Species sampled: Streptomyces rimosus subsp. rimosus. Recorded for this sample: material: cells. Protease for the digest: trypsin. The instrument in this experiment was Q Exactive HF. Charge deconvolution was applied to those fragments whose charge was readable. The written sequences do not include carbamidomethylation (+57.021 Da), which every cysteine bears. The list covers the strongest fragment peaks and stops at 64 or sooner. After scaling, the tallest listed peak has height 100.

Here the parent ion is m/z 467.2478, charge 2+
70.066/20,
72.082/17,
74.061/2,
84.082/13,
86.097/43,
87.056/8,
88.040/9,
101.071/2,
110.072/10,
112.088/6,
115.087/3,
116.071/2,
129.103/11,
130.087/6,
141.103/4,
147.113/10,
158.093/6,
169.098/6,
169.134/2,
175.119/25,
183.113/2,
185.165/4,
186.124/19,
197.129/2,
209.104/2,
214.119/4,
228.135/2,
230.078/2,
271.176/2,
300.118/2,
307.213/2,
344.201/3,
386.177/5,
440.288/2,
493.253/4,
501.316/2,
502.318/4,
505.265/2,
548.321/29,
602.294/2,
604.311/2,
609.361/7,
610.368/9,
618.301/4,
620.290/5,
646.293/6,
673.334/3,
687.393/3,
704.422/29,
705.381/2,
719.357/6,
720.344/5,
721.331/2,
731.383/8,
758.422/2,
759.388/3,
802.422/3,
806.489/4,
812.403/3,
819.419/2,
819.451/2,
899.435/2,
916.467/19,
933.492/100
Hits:
#1 NDRPYIR, 99%
Modifications: none
Chemical formula: C40H64N14O12
Share of listed intensity explained: 59%
Bond coverage: 5 of 6
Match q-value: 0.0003
Protein: General stress protein 69 (yhdN9, A0ABY3ZC57)
Measured neutral mass: 932.481 Da
Peaks accounted for: 70.066 (P immonium), 86.097 (L/I immonium), 87.056 (a1), 88.040 (D immonium), 112.088 (R-NH3 immonium), 158.093 (y1-NH3), 175.119 (y1), 230.078 (b2), 271.176 (y2-NH3), 344.201 (y5-NH3++), 386.177 (b3), 548.321 (y4), 618.301 (a5), 646.293 (b5), 687.393 (y5-NH3), 704.422 (y5), 731.383 (a6), 759.388 (b6), 802.422 (y6-NH3), 819.451 (y6), 933.492 (precursor)